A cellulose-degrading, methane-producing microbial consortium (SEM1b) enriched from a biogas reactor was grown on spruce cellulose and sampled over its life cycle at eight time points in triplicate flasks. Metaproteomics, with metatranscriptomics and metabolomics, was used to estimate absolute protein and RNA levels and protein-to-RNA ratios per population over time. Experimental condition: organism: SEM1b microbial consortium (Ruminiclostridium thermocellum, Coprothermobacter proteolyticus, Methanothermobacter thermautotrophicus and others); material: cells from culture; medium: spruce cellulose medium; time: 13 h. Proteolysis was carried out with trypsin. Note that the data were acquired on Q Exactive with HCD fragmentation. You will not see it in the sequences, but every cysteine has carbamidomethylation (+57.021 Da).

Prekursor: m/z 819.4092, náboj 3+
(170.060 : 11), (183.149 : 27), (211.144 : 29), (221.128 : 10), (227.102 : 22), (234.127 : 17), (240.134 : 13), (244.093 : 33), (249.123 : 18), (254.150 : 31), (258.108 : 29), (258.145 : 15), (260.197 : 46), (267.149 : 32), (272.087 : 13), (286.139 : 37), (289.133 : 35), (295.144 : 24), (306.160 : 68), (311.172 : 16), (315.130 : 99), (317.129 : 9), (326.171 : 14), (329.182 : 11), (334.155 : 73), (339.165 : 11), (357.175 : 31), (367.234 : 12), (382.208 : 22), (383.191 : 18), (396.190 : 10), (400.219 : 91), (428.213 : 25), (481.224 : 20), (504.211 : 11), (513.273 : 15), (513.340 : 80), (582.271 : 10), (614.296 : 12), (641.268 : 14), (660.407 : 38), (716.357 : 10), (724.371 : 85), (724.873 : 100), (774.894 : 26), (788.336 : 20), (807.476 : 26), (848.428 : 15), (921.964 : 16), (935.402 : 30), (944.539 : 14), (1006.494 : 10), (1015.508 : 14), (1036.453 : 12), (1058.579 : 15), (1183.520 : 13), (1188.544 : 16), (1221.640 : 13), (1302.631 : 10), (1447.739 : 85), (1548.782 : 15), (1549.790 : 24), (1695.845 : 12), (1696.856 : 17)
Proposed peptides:
* AADGIWFFTPEYNHFFPGVLK (prob. 99%)
Modified residues: none | Formula: C122H162N26O29 | Theoretical neutral mass: 2455.2001 Da | Mass error: +2.3 ppm | Share of listed intensity explained: 64% | Cleavages seen: 14 of 20 | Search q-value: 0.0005 | Protein: NADPH-dependent FMN reductase (Cthe_1473, A3DFH3) | Position in protein: 68-88 | Measured neutral mass: 2455.206 Da | Order not fixed by the main ion series: A1-D3, P10-E11, P17-V19, L20-K21
Peak identities: 244.09 (int(ADG)); 254.15 (int(PGV)); 258.11 (b3); 260.20 (y2); 286.14 (int(DGI)); 315.13 (b4); 357.18 (int(ADGI)); 367.23 (int(PGVL)); 396.19 (int(FFT)); 400.22 (a5); 428.21 (b5); 481.22 (int(WFF)); 504.21 (int(PEYN)); 513.34 (y5); 582.27 (int(WFFT)); 614.30 (b6); 641.27 (int(PEYNH)); 660.41 (y6); 724.37 (y12 2+); 724.87 (y12 2+ isotope); 774.89 (y13 2+); 788.34 (int(PEYNHF)); 807.48 (y7); 848.43 (y14 2+); 921.96 (y15 2+); 944.54 (y8); 1006.49 (y16-NH3 2+); 1058.58 (y9); 1221.64 (y10); 1447.74 (y12); 1548.78 (y13); 1549.79 (y13 isotope); 1695.85 (y14); 1696.86 (y14 isotope)